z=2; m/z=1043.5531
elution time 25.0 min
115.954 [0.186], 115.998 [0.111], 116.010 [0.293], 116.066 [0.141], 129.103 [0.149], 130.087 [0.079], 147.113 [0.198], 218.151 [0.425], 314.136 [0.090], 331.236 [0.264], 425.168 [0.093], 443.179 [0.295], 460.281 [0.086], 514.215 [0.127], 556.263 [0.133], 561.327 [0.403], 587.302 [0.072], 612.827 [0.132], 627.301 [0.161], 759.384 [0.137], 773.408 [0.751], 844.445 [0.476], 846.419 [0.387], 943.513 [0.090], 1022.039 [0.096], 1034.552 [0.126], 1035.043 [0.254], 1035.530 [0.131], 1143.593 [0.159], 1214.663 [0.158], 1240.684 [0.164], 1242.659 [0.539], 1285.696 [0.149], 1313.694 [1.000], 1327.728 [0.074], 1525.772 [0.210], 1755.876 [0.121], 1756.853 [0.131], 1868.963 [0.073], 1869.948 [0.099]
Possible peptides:
1. ARDIMTASPVTVAPDTEIAK - secure, 99%
Modifications: none | Molecular formula: C89H152N24O31S | Calculated monoisotopic mass: 2085.0776 Da | Precursor error: +6.7 ppm | Matched intensity: 84% | Bond coverage: 11 of 19 | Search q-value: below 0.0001 | Species: Nitratidesulfovibrio vulgaris | Precursor neutral mass: 2085.092 Da | Order not fixed by the main ion series: A1-M5, T6-A7, P9-T11, P14-D15
Peaks accounted for: {"1313.694": "b13", "773.408": "y7", "1242.659": "b12", "844.445": "y8", "218.151": "y2", "561.327": "y5", "846.419": "b8", "443.179": "internal PDTE", "331.236": "y3", "1035.043": "p-NH3(2+)", "1525.772": "b15", "147.113": "y1", "1240.684": "y12", "627.301": "internal PDTEIA", "1143.593": "b11", "1214.663": "a12", "129.103": "y1-H2O", "1285.696": "a13", "759.384": "b7", "556.263": "internal PDTEI", "612.827": "b12-H2O(2+)", "1034.552": "p-H2O(2+)", "1755.876": "b17", "314.136": "internal PDT", "943.513": "y9", "460.281": "y4", "130.087": "y1-NH3", "1327.728": "y13", "1868.963": "b18", "587.302": "b5"}

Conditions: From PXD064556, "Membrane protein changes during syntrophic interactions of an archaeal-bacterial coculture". Species in the dataset: Nitratidesulfovibrio vulgaris str. Hildenborough and Methanococcus maripaludis S2. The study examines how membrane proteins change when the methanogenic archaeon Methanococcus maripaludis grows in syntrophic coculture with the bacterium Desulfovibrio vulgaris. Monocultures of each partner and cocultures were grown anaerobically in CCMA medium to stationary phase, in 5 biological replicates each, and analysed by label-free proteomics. Conditions of this sample: material: whole cells; medium: CCMA medium, anaerobic, 37 °C; time: stationary phase. Enzyme: trypsin. Tandem mass spectra were obtained on Orbitrap Exploris 480 by means of HCD fragmentation.